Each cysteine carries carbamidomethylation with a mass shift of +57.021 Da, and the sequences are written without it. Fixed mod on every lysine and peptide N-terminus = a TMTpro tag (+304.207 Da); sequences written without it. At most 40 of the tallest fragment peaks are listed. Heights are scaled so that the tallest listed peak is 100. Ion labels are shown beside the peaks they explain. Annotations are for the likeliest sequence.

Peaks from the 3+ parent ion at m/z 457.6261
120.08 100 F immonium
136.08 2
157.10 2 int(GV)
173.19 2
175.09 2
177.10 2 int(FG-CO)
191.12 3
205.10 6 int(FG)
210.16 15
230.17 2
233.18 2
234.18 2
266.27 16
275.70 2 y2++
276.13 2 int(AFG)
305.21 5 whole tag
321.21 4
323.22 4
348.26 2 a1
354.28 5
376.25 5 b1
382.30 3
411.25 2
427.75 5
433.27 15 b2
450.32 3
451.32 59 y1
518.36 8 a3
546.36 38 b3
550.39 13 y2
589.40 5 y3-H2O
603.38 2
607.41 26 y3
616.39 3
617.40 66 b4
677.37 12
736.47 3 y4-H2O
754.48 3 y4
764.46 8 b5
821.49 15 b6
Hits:
  AGLAFGVK (0.99)
PTMs: only the fixed ones
Elemental formula: C52[13C]14H109N11[15N]4O15
Monoisotopic mass: 1369.8579 Da
Matched intensity: 81%
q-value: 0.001
From protein: Hydroxyproline dehydrogenase (Prodh2, Q8VCZ9)
Taxon: Mus musculus
Neutral mass: 1369.856 Da

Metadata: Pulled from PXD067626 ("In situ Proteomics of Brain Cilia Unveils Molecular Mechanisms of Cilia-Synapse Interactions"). The sample under study is from Mus musculus. Proteolysis: trypsin. Fragmentation | HCD.